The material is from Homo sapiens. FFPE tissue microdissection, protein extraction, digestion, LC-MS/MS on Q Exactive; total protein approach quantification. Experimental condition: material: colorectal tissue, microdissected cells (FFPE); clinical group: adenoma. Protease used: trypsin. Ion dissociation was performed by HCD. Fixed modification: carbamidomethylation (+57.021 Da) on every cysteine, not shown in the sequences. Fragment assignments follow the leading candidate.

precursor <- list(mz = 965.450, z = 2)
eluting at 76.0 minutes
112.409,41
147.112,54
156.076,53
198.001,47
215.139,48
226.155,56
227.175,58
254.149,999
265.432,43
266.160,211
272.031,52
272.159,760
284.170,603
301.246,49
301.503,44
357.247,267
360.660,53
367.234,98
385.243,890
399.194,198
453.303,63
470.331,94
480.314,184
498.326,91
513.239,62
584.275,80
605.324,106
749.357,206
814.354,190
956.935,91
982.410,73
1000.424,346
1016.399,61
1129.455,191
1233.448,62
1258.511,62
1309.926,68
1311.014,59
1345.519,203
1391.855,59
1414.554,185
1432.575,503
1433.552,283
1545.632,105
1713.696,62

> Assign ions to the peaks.
y1 = 147.112; y2 = 284.170; y3 = 399.194; y4 = 513.239; y5 = 584.275; y9 = 1000.424; y11 = 1258.511; y13 = 1432.575; b3 = 272.159; b4 = 385.243; b5 = 498.326; y2-18 = 266.160; y9-18 = 982.410; y13-18 = 1414.554; b3-18 = 254.149; b4-18 = 367.234; b5-18 = 480.314; a4 = 357.247; a5 = 470.331; prec-17^2 = 956.935; internal TI = 215.139; internal IL = 227.175

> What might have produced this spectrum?
- GTILISSEEGETEANN[Deamidated]HK | secure

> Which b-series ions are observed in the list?
b3, b4 and b5.

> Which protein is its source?
SUMO-activating enzyme subunit 2 (UBA2, Q9UBT2), residues 487 to 504.

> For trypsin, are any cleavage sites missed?
No site was missed.